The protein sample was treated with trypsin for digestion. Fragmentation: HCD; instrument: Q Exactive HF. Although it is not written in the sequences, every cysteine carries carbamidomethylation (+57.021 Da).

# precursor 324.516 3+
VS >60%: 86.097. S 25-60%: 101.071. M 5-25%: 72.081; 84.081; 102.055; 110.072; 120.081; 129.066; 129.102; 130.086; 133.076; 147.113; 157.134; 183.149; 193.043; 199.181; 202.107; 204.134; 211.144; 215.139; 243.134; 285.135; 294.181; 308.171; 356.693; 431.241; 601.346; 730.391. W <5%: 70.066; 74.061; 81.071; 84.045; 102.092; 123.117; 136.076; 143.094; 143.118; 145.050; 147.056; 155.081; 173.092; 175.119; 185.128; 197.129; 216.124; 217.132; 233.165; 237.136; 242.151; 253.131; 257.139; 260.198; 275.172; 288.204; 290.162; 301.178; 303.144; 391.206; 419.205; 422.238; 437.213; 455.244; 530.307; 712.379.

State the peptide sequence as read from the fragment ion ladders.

Precursor m/z = 324.516, charge = 3+, neutral mass = 970.526 Da.

In the y series, reading runs from the C-terminus and begins at water plus a proton (19.018):
y1 147.113: +128.095 = K
y2 294.181: +147.068 = F
y3 431.241: +137.060 = H
y4 530.307: +99.066 = V
y5 601.346: +71.039 = A
y6 730.391: +129.045 = E
The whole peptide (MH+) lies 241.14 above the last y ion, matching a gap that fits L/I + Q (order open)

Start at 1.007 (a proton) and follow the b series from the N-terminus:
b 129.066: +128.059 = a gap that fits Q, or A + G (order open)
b 242.151: +113.085 = L/I

Combined: [gap 128.059]LEAVHFK. These steps give only the mass of each gap. Leu and Ile weigh the same, so both are written L.

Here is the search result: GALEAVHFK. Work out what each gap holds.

The gap of 128.059 is GA, calculated 128.059.
The whole peptide comes to 970.524 Da, against 970.526 measured.

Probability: 99%
Fragment ions: 86.097 = immonium L/I; 101.071 = a2; 110.072 = immonium H; 215.139 = internal LE-CO; 129.066 = b2; 120.081 = immonium F; 147.113 = y1; 431.241 = y3; 308.171 = internal AVH; 84.081 = immonium K-NH3; 129.102 = y1-H2O; 356.693 = y6-H2O(2+); 294.181 = y2; 72.081 = immonium V; 157.134 = internal AL-CO; 285.135 = internal HF; 102.055 = immonium E; 243.134 = internal LE; 130.086 = y1-NH3; 601.346 = y5; 730.391 = y6; 84.045 = immonium E-H2O; 257.139 = internal HF-CO; 74.061 = y1(2+); 422.238 = y7(2+); 237.136 = internal VH; 530.307 = y4; 437.213 = internal EAVH; 301.178 = y5(2+); 216.124 = y3(2+); 455.244 = internal AVHF; 185.128 = internal AL; 712.379 = y6-H2O; 242.151 = b3